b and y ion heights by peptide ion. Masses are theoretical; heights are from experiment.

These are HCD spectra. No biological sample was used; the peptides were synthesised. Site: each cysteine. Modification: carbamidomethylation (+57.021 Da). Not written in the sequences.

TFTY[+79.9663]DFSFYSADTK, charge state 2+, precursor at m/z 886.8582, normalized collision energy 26
147.113|0.050 [y1] 248.160|0.280 [y2] 249.123|0.370 [b2] 350.171|0.090 [b3] 434.225|0.080 [y4] 521.257|0.380 [y5] 684.320|0.460 [y6] 762.800|1.000 [y12^2+] 831.388|0.360 [y7] 836.334|0.110 [y13^2+]
918.420|0.670 [y8] 1065.489|0.250 [y9] 1180.516|0.520 [y10] 1423.545|0.310 [y11] 1524.593|0.410 [y12]

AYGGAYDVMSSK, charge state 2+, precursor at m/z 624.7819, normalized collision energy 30
147.113|0.020 [y1] 234.145|0.040 [y2] 235.108|0.220 [b2] 292.129|0.070 [b3] 321.177|0.120 [y3] 349.151|0.060 [b4] 415.192|0.010 [y7^2+] 420.188|0.030 [b5] 452.217|0.180 [y4] 551.286|0.130 [y5]
589.263|0.040 [y11^2+] 666.313|0.180 [y6] 829.376|0.260 [y7] 900.413|0.100 [y8] 957.435|0.180 [y9] 1014.456|1.000 [y10] 1177.519|0.020 [y11]

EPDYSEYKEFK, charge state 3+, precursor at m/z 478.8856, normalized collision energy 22
147.113|0.010 [y1] 276.163|0.020 [y4^2+] 294.181|0.090 [y2] 357.695|0.100 [y5^2+] 422.216|0.080 [y6^2+] 423.224|0.020 [y3] 465.732|0.990 [y7^2+] 547.264|0.460 [y8^2+] 551.319|0.010 [y4] 604.777|1.000 [y9^2+]
653.304|0.020 [y10^2+] 714.382|0.030 [y5] 843.425|0.010 [y6] 930.457|0.030 [y7]

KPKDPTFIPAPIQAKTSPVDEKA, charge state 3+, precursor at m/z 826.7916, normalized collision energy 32
218.150|0.548 [y2] 226.155|0.370 [b2] 347.193|0.397 [y3] 354.250|0.151 [b3] 407.727|0.192 [b7^2+] 462.219|0.219 [y4] 464.269|0.192 [b8^2+] 469.277|0.397 [b4] 512.795|0.301 [b9^2+] 548.313|0.356 [b10^2+]
587.309|0.082 [y11^2+] 596.840|0.192 [b11^2+] 653.382|0.096 [b12^2+] 658.341|0.356 [y6] 667.377|0.110 [b6] 692.378|0.726 [y13^2+] 717.411|0.110 [b13^2+] 727.896|0.096 [y14^2+] 745.373|0.192 [y7] 752.930|0.110 [b14^2+]
776.422|0.397 [y15^2+] 814.446|0.520 [b7] 832.965|0.110 [y16^2+] 846.420|0.370 [y8] 867.501|0.151 [b16^2+] 911.017|0.096 [b17^2+] 927.530|1.000 [b8] 974.515|0.233 [y9] 1005.549|0.219 [y19^2+] 1045.552|0.342 [y10]
1063.062|0.068 [y20^2+] 1066.591|0.233 [b20^2+] 1095.620|0.726 [b10] 1131.112|0.178 [b21^2+] 1173.611|0.151 [y11] 1286.695|0.082 [y12] 1305.757|0.137 [b12] 1383.748|0.329 [y13]

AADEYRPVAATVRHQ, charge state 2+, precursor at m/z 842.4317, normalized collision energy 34
258.108|0.182 [b3] 284.135|0.364 [y2] 387.151|0.182 [b4] 649.360|0.727 [y11^2+] 700.868|0.909 [b13^2+] 706.315|0.273 [b6] 713.881|1.000 [y12^2+] 769.397|0.545 [b14^2+] 782.427|0.091 [y7] 978.548|1.000 [y9]

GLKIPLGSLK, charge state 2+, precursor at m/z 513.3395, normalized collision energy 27
147.113|0.110 [y1] 171.113|0.040 [b2] 260.197|0.040 [y2] 299.208|0.140 [b3] 347.229|0.010 [y3] 404.250|0.040 [y4] 412.292|0.480 [b4] 428.287|0.240 [y8^2+] 517.334|0.010 [y5] 614.387|1.000 [y6]
727.471|0.320 [y7] 855.566|0.100 [y8] 879.566|0.020 [b9]

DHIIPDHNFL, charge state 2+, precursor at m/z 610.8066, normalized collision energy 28
253.093|1.000 [b2] 279.170|0.040 [y2] 366.177|0.760 [b3] 393.213|0.010 [y3] 414.704|0.210 [b7^2+] 471.725|0.630 [b8^2+] 479.261|0.260 [b4] 530.272|0.080 [y4] 545.259|0.200 [b9^2+] 553.293|0.050 [y9^2+]
576.314|0.020 [b5] 645.299|0.030 [y5] 691.341|0.080 [b6] 742.352|0.560 [y6] 828.400|0.050 [b7] 855.436|0.350 [y7] 942.443|0.030 [b8] 968.520|0.160 [y8]

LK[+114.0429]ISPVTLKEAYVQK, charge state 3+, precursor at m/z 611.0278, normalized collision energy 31
147.113|0.320 [y1] 275.171|0.210 [y2] 327.203|0.070 [b5^2+] 356.229|0.390 [b2] 374.240|0.110 [y3] 376.737|0.010 [b6^2+] 427.261|0.070 [b7^2+] 433.243|0.130 [y7^2+] 469.313|0.210 [b3] 489.785|0.060 [y8^2+]
537.303|0.110 [y4] 540.308|0.130 [y9^2+] 556.345|0.190 [b4] 589.843|0.030 [y10^2+] 608.340|0.170 [y5] 612.372|0.060 [b10^2+] 638.369|0.720 [y11^2+] 647.890|0.100 [b11^2+] 653.398|0.040 [b5] 681.885|0.690 [y12^2+]
729.422|0.190 [b12^2+] 737.383|0.430 [y6] 738.427|1.000 [y13^2+] 752.466|0.140 [b6] 778.956|0.060 [b13^2+] 853.514|0.130 [b7] 859.496|0.190 [y14^2+] 865.478|0.280 [y7] 966.598|0.090 [b8] 978.562|0.100 [y8]
1079.609|0.150 [y9] 1178.678|0.020 [y10] 1275.731|0.050 [y11] 1362.763|0.030 [y12]